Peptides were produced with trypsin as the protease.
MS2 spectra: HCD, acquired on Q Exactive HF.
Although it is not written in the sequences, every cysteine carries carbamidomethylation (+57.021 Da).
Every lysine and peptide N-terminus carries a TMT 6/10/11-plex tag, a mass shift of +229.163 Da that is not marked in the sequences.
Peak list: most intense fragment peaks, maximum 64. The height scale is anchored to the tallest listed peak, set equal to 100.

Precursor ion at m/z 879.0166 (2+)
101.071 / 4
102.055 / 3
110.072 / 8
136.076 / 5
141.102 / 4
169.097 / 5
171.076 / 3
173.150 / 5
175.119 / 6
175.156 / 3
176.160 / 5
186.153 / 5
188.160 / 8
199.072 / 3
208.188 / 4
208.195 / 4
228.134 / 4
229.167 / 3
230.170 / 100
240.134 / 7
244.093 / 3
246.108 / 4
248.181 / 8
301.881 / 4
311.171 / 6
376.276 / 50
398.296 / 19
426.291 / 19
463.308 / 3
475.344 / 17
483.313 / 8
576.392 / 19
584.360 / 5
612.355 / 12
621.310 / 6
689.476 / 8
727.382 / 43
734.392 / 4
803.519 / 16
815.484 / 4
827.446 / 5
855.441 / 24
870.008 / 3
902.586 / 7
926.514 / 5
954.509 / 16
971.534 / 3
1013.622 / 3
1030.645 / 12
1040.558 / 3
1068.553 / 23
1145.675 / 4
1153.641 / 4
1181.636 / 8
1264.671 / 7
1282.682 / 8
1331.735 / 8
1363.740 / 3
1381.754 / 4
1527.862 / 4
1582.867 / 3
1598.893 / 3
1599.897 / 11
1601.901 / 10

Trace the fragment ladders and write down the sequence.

The precursor at m/z 879.0166, charge 2+, has a neutral mass of 1756.019 Da.

y series read C-terminus first; origin at water plus a proton (19.018):
y1 376.276: +357.258 = K(+229.16)
y2 475.344: +99.068 = V
y3 576.392: +101.048 = T
y4 689.476: +113.084 = L/I
y5 803.519: +114.043 = N
y6 902.586: +99.067 = V
y7 1030.645: +128.059 = Q
y8 1145.675: +115.030 = D
y(n) 1331.735: +186.060 = possibly W, or A + D, or E + G (order not shown)
Mass difference, last y ion to MH+: 425.29 = possibly P + V, after taking off the terminal +229.16 (order not shown)

The b ions, taken from the N-terminus, build up from a proton (1.007):
b2 426.291: +425.284 = possibly P + V, after taking off the terminal +229.16 (order not shown)
b3 483.313: +57.022 = G
b4 612.355: +129.042 = E
b5 727.382: +115.027 = D
b6 855.441: +128.059 = Q
b7 954.509: +99.068 = V
b8 1068.553: +114.044 = N
b9 1181.636: +113.083 = L/I
b10 1282.682: +101.046 = T
b11 1381.754: +99.072 = V
What remains between the final b ion and the whole peptide (MH+, less water)? 357.26 = K(+229.16)

Result: [gap 425.284]GEDQVNLTVK, incomplete where a mass is shown. L is written for L/I.

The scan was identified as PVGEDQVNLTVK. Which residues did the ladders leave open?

- [+229.1629]-PV: calculated 425.284, observed 425.284
The whole peptide comes to 1756.014 Da, against 1756.019 measured.

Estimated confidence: 99%
Assignments: 101.071 [imm Q]; 102.055 [imm E]; 228.134 [internal QV]; 230.170 [intact tag]; 244.093 [internal DQ]; 376.276 [y1]; 398.296 [a2]; 426.291 [b2]; 475.344 [y2]; 483.313 [b3]; 576.392 [y3]; 584.360 [a4]; 612.355 [b4]; 689.476 [y4]; 727.382 [b5]; 803.519 [y5]; 827.446 [a6]; 855.441 [b6]; 870.008 [p-H2O^2+]; 902.586 [y6]; 926.514 [a7]; 954.509 [b7]; 1013.622 [y7-NH3]; 1030.645 [y7]; 1040.558 [a8]; 1068.553 [b8]; 1145.675 [y8]; 1153.641 [a9]; 1181.636 [b9]; 1264.671 [b10-H2O]; 1282.682 [b10]; 1331.735 [y10]; 1363.740 [b11-H2O]; 1381.754 [b11]